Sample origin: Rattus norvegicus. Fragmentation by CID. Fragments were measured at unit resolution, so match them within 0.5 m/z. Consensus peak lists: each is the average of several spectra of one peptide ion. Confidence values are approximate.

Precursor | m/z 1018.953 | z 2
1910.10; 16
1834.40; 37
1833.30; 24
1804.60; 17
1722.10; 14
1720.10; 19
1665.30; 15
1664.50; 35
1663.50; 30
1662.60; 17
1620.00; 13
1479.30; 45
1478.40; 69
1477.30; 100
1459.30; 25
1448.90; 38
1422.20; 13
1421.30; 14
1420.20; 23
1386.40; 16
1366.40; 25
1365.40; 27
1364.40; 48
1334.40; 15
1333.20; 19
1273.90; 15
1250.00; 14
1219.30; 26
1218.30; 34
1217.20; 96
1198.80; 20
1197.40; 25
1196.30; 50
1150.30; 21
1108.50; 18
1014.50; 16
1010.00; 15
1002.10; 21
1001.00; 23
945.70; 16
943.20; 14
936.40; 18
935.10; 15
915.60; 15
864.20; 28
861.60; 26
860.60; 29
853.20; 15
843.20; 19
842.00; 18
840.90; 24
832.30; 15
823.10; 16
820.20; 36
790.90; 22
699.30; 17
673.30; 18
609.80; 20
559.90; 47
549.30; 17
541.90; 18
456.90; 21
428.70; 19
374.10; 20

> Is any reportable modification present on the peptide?
Yes. Modification entry: cyclisation to pyroglutamate on Q1, carbamidomethylation on C5 and carbamidomethylation on C8.

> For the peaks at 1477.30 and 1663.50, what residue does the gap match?
The peaks are 186.20 apart, matching tryptophan (W) with residue mass 186.08.

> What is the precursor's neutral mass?
The expression (m/z − 1.00728) × 2 evaluates to 2035.891 Da.

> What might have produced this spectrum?
Q(pyro)PTFC(cam)SHC(cam)TDFIWGIGK
Reliability: 0.99
Alternatives: none found

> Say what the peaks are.
374.10 [y4] | 559.90 [y5] | 673.30 [y6] | 820.20 [y7] | 935.10 [y8] | 1196.30 [y10] | 1333.20 [y11] | 1420.20 [y12] | 790.90 [y13++] | 864.20 [y14++] | 456.90 [b4] | 840.90 [b7] | 1001.00 [b8] | 1217.20 [b10] | 1364.40 [b11] | 1477.30 [b12] | 1663.50 [b13] | 832.30 [b13++] | 860.60 [b14++] | 945.70 [b16++] | 541.90 [y5-H2O] | 823.10 [b7-H2O] | 1459.30 [b12-H2O] | 1010.00 [prec-H2O++] | 1197.40 [y10 M+1] | 1218.30 [b10 M+1] | 1365.40 [b11 M+1] | 1421.30 [y12 M+1] | 1478.40 [b12 M+1] | 1664.50 [b13 M+1]